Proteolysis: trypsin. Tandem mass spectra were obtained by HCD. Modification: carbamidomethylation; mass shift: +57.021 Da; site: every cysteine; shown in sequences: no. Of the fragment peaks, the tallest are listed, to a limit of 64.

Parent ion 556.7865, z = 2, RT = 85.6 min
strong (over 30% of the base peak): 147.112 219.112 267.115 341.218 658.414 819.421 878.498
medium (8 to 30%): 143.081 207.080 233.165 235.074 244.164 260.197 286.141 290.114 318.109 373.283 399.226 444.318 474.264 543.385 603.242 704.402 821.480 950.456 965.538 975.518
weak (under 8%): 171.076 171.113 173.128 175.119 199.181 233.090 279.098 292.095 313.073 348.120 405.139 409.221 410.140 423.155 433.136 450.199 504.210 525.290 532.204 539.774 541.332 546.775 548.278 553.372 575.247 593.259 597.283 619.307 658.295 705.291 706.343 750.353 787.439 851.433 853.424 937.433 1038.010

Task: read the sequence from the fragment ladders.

The precursor at m/z 556.7865 with charge 2+ has a neutral mass of 1111.558 Da.

Stepping through the y ions from the C-terminus, beginning from water plus a proton (19.018):
y1 147.112: +128.094 = K
y2 260.197: +113.085 = L/I
y3 373.283: +113.086 = L/I
y4 444.318: +71.035 = A
y5 543.385: +99.067 = V
y6 658.414: +115.029 = D
y7 821.480: +163.066 = Y
y8 878.498: +57.018 = G
y9 965.538: +87.040 = S
End of the y ladder to MH+: 147.03 = M(+15.99)

b series, N-terminal end first, starting from the mass of a proton (1.007):
b2 235.074: +234.067 = a gap that may be M(+15.99) + S (this step gives no order)
b3 292.095: +57.021 = G

Calculated mass 1111.558 Da; matched peptide M[+15.9949]SGYDVALIK. The steps do not tell L from I, so the letters chosen there are not shown by the ladders.

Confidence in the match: confident
Labelled peaks: {"y1": 147.112, "b2-CH4SO": 171.076, "a2": 207.080, "b2": 235.074, "y2": 260.197, "int. DVA": 286.141, "b3": 292.095, "y3": 373.283, "int. DVAL": 399.226, "y4": 444.318, "y9-H2O(2+)": 474.264, "y5": 543.385, "parent-NH3(2+)": 548.278, "y6": 658.414, "y7": 821.480, "y8": 878.498, "y9": 965.538}
Another precursor seems to contribute: YMDYSLPPK, 2+, precursor 557.27. Ions: y2 244.164, y3 341.218, b3 410.140, y5 541.332, y6 704.402, y7 819.421